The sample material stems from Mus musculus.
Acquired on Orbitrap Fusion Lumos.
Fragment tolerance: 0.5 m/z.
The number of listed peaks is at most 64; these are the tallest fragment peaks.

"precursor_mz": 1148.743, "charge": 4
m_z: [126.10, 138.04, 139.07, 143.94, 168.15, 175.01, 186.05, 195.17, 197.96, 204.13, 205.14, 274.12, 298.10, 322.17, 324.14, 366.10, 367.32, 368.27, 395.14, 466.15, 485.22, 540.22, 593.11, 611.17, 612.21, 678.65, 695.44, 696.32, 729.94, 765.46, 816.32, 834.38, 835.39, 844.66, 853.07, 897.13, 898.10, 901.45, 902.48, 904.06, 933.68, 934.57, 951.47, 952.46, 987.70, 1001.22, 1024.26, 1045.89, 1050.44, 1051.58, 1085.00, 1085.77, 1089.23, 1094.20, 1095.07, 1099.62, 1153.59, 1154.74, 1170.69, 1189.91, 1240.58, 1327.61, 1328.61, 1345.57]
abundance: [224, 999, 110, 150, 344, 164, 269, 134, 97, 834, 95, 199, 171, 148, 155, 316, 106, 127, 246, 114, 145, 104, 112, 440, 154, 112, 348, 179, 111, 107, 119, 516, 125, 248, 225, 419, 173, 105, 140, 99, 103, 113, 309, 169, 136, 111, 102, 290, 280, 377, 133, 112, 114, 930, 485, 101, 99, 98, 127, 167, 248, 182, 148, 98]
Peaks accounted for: none
Plausible peptides: not identified
Neutral mass: 4590.943 Da